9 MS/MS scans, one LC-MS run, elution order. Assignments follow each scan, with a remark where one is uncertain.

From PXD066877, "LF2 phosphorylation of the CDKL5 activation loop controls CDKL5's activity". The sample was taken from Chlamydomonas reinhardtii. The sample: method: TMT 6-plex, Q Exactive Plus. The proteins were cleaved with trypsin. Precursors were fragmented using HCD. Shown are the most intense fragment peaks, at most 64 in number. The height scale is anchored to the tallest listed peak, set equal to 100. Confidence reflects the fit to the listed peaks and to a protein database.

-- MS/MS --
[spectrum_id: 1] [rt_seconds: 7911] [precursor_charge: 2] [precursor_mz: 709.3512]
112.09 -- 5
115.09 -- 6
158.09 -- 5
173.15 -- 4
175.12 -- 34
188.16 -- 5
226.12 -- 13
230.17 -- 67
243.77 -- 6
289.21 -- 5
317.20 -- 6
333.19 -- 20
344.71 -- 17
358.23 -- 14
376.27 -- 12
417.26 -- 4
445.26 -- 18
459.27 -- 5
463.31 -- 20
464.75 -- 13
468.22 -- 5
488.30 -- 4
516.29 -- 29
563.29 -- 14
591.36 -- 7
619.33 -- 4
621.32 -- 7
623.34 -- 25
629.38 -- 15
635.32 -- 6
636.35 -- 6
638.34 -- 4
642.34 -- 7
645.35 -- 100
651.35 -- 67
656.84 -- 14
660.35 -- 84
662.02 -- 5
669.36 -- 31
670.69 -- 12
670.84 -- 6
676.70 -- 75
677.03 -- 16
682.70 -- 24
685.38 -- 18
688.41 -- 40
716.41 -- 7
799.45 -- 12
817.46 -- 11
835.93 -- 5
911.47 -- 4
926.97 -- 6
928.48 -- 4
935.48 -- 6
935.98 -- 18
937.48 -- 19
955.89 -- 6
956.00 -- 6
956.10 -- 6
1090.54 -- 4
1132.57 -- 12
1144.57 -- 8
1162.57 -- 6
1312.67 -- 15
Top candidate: [+229.1629]-SQAISTST[+79.9663]GTR (confidence 60%); [+229.1629]-SQAISTS[+79.9663]TGTR (confidence 25%); [+229.1629]-SQAIST[+79.9663]STGTR (confidence 5%)
Protein match: Protein Flattop homolog (CFAP126, A8IVJ1) | Neutral mass: 1416.688 Da
Peak identities (top candidate): 112.09 imm. R-NH3 | 158.09 y1-NH3 | 175.12 y1 | 230.17 cleaved tag | 289.21 a1 | 317.20 b1 | 333.19 y3 | 417.26 a2 | 445.26 b2 | 488.30 a3 | 516.29 b3 | 629.38 b4 | 660.35 precursor-H3PO4++ | 688.41 a5 | 716.41 b5 | 799.45 b6-H2O | 817.46 b6

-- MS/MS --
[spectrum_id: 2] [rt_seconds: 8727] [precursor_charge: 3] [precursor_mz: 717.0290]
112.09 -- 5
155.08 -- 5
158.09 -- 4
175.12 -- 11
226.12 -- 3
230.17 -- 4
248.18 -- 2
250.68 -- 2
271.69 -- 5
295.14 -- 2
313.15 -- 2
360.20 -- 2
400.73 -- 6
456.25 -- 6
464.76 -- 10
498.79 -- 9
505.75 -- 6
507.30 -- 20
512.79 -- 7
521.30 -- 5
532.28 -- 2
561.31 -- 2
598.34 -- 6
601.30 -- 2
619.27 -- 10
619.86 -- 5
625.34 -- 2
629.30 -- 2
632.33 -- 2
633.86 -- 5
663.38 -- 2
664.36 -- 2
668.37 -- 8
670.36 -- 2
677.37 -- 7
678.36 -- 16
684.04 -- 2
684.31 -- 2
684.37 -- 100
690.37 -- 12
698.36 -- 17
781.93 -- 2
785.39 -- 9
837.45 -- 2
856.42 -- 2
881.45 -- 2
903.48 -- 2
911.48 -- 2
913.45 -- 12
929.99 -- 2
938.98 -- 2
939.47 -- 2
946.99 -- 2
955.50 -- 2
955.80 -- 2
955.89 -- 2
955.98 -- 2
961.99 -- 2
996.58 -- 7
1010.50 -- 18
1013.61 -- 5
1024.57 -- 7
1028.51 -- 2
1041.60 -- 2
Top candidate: [+229.1629]-RREEAGLPGASPS[+79.9663]ATNAR (confidence 85%); [+229.1629]-RREEAGLPGASPSAT[+79.9663]NAR (confidence 5%); [+229.1629]-RREEAGLPGAS[+79.9663]PSATNAR (confidence 5%)
Protein match: Fibrocystin-L (CHLRE_07g340450v5, A0A2K3DKH4) | Neutral mass: 2148.065 Da
Peak identities (top candidate): 112.09 imm. R-NH3 | 155.08 int(PG) | 158.09 y1-NH3 | 175.12 y1 | 226.12 int(PGA) | 230.17 cleaved tag | 271.69 b2++ | 313.15 int(PGAS) | 360.20 y3 | 400.73 b4++ | 456.25 b6-NH3++ | 464.76 b6++ | 505.75 y11-H3PO4++ | 512.79 b7-NH3++ | 521.30 b7++ | 532.28 y5 | 561.31 b8-NH3++ | 598.34 b9++ | 601.30 y6-H3PO4 | 625.34 b10-NH3++ | 633.86 b10++ | 668.37 b11-H2O++ | 677.37 b11++ | 684.37 precursor-H3PO4+++ | 698.36 y7-H3PO4 | 785.39 y8-H3PO4 | 856.42 y9-H3PO4 | 903.48 b16-H3PO4++ | 911.48 b6-NH3 | 913.45 y10-H3PO4 | 1010.50 y11-H3PO4 | 1013.61 a7 | 1024.57 b7-NH3 | 1041.60 b7

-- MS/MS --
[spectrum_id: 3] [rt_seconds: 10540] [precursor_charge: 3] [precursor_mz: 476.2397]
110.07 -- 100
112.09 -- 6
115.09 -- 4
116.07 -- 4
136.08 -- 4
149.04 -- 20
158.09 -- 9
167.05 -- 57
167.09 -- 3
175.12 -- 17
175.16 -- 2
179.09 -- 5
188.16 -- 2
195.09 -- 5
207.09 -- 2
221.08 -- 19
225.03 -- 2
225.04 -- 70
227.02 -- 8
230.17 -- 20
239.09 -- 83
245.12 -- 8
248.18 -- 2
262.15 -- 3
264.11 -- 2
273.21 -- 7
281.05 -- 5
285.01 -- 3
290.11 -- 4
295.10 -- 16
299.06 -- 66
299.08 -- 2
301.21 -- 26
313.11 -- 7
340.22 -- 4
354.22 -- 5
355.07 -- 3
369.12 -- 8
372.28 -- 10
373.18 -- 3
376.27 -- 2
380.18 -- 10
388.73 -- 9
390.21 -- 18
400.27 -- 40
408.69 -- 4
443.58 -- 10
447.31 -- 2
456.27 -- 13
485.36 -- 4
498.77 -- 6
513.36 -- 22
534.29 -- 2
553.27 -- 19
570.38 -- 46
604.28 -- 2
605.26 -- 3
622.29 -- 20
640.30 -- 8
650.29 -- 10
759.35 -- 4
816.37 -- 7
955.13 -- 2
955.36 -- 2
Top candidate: [+229.1629]-AVLGHS[+79.9663]YGASR (confidence 99%)
Neutral mass: 1425.697 Da
Peak identities: 110.07 imm. H | 112.09 imm. R-NH3 | 136.08 imm. Y | 158.09 y1-NH3 | 167.09 int(GH-CO) | 175.12 y1 | 195.09 int(GH) | 230.17 cleaved tag | 245.12 y2-NH3 | 262.15 y2 | 273.21 a1 | 301.21 b1 | 354.22 b5++ | 372.28 a2 | 373.18 y4-NH3 | 380.18 y7-H3PO4++ | 388.73 b6-H3PO4++ | 390.21 y4 | 400.27 b2 | 408.69 y8-H3PO4++ | 443.58 precursor-H3PO4+++ | 485.36 a3 | 498.77 b8-H3PO4++ | 513.36 b3 | 534.29 b9-H3PO4++ | 553.27 y5 | 570.38 b4 | 622.29 y6-H3PO4 | 759.35 y7-H3PO4 | 816.37 y8-H3PO4

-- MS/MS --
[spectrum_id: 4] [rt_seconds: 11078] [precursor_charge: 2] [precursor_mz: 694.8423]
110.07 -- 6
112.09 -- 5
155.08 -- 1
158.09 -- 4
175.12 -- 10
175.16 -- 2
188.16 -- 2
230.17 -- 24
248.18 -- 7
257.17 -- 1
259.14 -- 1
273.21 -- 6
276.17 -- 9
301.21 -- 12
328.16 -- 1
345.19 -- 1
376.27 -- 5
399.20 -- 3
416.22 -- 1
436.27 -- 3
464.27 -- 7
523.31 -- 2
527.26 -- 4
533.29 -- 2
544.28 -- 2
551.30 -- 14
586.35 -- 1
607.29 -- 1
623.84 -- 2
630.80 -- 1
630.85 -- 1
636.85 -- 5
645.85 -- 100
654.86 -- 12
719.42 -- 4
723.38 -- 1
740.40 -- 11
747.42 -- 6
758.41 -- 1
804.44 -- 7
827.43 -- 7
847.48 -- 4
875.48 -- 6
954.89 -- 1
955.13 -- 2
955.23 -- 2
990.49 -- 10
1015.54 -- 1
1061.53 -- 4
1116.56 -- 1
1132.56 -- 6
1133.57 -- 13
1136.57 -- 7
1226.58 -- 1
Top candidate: [+229.1629]-AYSPVGAAS[+79.9663]TR (confidence 99%)
Protein match: Uncharacterized protein (CHLRE_11g475600v5, A0A2K3D8B9) | Neutral mass: 1387.670 Da
Peak identities: 112.09 imm. R-NH3 | 158.09 y1-NH3 | 175.12 y1 | 230.17 cleaved tag | 259.14 y2-NH3 | 273.21 a1 | 276.17 y2 | 301.21 b1 | 345.19 y3-H3PO4 | 416.22 y4-H3PO4 | 436.27 a2 | 464.27 b2 | 523.31 a3 | 533.29 b3-H2O | 544.28 y6-H3PO4 | 551.30 b3 | 645.85 precursor-H3PO4++ | 719.42 a5 | 740.40 y8-H3PO4 | 747.42 b5 | 804.44 b6 | 827.43 y9-H3PO4 | 847.48 a7 | 875.48 b7 | 990.49 y10-H3PO4 | 1015.54 b9-H3PO4

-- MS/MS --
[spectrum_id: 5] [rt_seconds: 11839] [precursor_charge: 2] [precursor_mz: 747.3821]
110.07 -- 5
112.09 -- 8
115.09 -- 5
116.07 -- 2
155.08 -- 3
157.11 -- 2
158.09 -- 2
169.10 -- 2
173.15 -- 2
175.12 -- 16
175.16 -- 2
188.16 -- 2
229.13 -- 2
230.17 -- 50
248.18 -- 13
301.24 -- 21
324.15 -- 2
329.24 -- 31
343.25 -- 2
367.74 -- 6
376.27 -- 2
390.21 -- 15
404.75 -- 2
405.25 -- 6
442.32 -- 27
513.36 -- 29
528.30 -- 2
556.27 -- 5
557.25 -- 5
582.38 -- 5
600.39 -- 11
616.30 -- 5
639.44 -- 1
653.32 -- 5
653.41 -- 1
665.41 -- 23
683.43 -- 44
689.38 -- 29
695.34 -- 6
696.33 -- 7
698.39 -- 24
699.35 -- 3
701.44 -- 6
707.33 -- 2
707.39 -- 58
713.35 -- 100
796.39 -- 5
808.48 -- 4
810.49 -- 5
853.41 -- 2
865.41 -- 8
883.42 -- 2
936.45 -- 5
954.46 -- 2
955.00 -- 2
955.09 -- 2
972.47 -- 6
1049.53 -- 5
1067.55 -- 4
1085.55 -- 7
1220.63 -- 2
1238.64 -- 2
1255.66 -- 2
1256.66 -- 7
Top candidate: [+229.1629]-VLAST[+79.9663]PPEGSAR (confidence 99%)
Protein match: Uncharacterized protein (CHLRE_01g008700v5, A0A2K3E594) | Neutral mass: 1492.750 Da
Peak identities: 112.09 imm. R-NH3 | 157.11 y1-H2O | 158.09 y1-NH3 | 175.12 y1 | 229.13 y2-NH3 | 230.17 cleaved tag | 301.24 a1 | 324.15 int(PPE) | 329.24 b1 | 390.21 y4 | 442.32 b2 | 513.36 b3 | 582.38 b4-H2O | 600.39 b4 | 616.30 y6 | 683.43 b5-H3PO4 | 695.34 y7-H2O | 696.33 y7-NH3 | 698.39 precursor-H3PO4++ | 713.35 y7 | 796.39 y8-H3PO4 | 883.42 y9-H3PO4 | 954.46 y10-H3PO4 | 1067.55 y11-H3PO4

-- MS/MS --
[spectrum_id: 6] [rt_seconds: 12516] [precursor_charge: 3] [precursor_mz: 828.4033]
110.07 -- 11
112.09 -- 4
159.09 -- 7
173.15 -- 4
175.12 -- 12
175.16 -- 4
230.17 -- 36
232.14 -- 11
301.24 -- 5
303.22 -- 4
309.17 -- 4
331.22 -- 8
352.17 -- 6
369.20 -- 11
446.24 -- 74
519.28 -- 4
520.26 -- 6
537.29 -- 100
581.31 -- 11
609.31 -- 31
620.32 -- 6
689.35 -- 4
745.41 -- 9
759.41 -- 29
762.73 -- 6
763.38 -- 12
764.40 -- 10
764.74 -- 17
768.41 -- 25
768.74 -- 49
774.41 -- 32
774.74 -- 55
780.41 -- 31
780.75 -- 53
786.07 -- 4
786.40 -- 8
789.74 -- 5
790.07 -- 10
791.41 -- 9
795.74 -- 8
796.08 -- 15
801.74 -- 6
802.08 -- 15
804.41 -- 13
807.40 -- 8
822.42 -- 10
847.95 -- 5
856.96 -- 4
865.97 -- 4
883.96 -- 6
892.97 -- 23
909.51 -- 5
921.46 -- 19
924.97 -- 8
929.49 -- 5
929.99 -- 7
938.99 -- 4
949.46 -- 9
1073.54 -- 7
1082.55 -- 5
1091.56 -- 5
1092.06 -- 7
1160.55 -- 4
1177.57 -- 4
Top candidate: [+229.1629]-TDYPGWM[+15.9949]GAK[+229.1629]PST[+79.9663]PAHGR (confidence 98%)
Protein match: Uncharacterized protein (CHLRE_06g278194v5, A8J907) | Neutral mass: 2482.188 Da
Peak identities: 110.07 imm. H | 112.09 imm. R-NH3 | 159.09 imm. W | 175.12 y1 | 230.17 cleaved tag | 232.14 y2 | 303.22 a1 | 331.22 b1 | 352.17 y3-NH3 | 369.20 y3 | 446.24 b2 | 520.26 y5-NH3 | 537.29 y5 | 581.31 a3 | 609.31 b3 | 620.32 y6-H3PO4 | 763.38 b5 | 791.41 b10++ | 795.74 precursor-H3PO4+++ | 796.08 precursor-H3PO4+++ iso1 | 804.41 y8-H3PO4 | 921.46 a6 | 924.97 b13-H3PO4++ | 949.46 b6 | 1160.55 b9-CH4SO

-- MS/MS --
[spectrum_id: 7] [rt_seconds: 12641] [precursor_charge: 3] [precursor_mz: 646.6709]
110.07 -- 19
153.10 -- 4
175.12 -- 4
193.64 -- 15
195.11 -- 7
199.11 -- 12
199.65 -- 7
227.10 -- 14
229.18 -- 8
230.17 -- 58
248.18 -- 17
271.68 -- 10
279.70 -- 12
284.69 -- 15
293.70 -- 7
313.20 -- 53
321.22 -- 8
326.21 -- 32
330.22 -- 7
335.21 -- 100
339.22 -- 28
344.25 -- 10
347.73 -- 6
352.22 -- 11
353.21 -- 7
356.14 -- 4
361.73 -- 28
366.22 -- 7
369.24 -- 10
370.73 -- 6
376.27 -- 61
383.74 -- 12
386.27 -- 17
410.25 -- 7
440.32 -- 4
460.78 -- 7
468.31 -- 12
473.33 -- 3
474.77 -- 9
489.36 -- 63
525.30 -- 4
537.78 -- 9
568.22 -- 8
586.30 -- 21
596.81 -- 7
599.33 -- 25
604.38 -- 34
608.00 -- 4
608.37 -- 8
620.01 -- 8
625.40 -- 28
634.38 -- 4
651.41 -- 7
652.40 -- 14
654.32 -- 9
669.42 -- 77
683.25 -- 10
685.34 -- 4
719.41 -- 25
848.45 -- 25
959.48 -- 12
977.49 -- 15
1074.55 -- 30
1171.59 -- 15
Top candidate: [+229.1629]-RVTT[+79.9663]PPEEDDLK[+229.1629] (confidence 65%); [+229.1629]-RVT[+79.9663]TPPEEDDLK[+229.1629] (confidence 35%)
Neutral mass: 1936.991 Da
Peak identities (top candidate): 193.64 b1++ | 195.11 int(PP) | 199.11 int(PE-CO) | 227.10 int(PE) | 230.17 cleaved tag | 284.69 b3-H2O++ | 293.70 b3++ | 335.21 b4-H3PO4++ | 356.14 int(PEE) | 376.27 y1 | 383.74 b5-H3PO4++ | 386.27 b1 | 468.31 b2-NH3 | 489.36 y2 | 537.78 y7++ | 568.22 int(PPEED) | 586.30 y8++ | 604.38 y3 | 669.42 b4-H3PO4 | 683.25 int(PPEEDD) | 719.41 y4 | 848.45 y5 | 959.48 y6-H2O | 977.49 y6 | 1074.55 y7 | 1171.59 y8

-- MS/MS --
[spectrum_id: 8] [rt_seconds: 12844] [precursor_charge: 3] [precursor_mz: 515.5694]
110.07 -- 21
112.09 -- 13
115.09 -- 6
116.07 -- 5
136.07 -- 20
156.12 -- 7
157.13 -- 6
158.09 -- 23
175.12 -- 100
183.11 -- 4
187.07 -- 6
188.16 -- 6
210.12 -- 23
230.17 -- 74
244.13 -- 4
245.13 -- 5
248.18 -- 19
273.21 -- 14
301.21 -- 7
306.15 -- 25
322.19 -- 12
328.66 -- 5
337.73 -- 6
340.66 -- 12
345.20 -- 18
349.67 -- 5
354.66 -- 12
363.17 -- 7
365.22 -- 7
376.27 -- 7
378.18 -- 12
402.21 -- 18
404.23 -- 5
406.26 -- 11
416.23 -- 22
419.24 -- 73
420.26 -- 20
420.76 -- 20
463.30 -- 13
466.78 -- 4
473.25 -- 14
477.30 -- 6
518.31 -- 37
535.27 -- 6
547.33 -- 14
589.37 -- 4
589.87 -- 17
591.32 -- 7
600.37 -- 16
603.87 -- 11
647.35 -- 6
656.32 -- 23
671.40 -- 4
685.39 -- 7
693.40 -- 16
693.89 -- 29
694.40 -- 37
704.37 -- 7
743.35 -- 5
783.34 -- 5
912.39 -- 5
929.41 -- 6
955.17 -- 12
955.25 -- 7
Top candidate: [+229.1629]-ADGS[+79.9663]NSGEVPFR (confidence 85%); [+229.1629]-ADGSNS[+79.9663]GEVPFR (confidence 10%)
Protein match: Protein kinase domain-containing protein (CHLRE_03g206650v5, A8IX78) | Neutral mass: 1543.686 Da
Peak identities (top candidate): 112.09 imm. R-NH3 | 158.09 y1-NH3 | 175.12 y1 | 210.12 y3++ | 230.17 cleaved tag | 273.21 a1 | 301.21 b1 | 322.19 y2 | 402.21 y3-NH3 | 416.23 b2 | 419.24 y3 | 473.25 b3 | 518.31 y4 | 647.35 y5 | 656.32 b5-H3PO4 | 704.37 y6 | 743.35 b6-H3PO4 | 929.41 b8-H3PO4

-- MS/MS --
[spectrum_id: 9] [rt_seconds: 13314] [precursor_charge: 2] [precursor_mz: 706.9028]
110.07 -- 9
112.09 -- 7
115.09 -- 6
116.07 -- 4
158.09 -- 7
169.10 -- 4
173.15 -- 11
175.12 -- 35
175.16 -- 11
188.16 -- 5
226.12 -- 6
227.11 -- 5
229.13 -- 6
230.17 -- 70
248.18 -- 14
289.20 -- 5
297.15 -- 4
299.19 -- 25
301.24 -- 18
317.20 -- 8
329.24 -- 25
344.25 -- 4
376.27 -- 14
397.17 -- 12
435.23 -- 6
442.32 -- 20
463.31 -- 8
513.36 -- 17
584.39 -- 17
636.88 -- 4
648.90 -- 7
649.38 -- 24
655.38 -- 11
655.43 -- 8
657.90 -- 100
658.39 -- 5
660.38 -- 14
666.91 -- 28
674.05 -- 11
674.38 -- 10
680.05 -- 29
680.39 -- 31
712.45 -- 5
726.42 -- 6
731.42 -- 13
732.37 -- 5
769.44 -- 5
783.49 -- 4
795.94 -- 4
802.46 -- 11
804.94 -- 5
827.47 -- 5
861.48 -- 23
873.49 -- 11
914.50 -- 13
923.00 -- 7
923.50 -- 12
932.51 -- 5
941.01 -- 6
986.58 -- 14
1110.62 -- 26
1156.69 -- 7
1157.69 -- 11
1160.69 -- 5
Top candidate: [+229.1629]-VLAAAGAS[+79.9663]SK[+229.1629] (confidence 90%); [+229.1629]-VLAAAGASS[+79.9663]K[+229.1629] (confidence 5%)
Protein match: Uncharacterized protein (CHLRE_16g679700v5, A0A2K3CV68) | Neutral mass: 1411.791 Da
Peak identities (top candidate): 230.17 cleaved tag | 301.24 a1 | 329.24 b1 | 376.27 y1 | 442.32 b2 | 463.31 y2 | 513.36 b3 | 584.39 b4 | 655.43 b5 | 657.90 precursor-H3PO4++ | 660.38 y5-H3PO4 | 712.45 b6 | 731.42 y6-H3PO4 | 783.49 b7 | 802.46 y7-H3PO4 | 873.49 y8-H3PO4 | 986.58 y9-H3PO4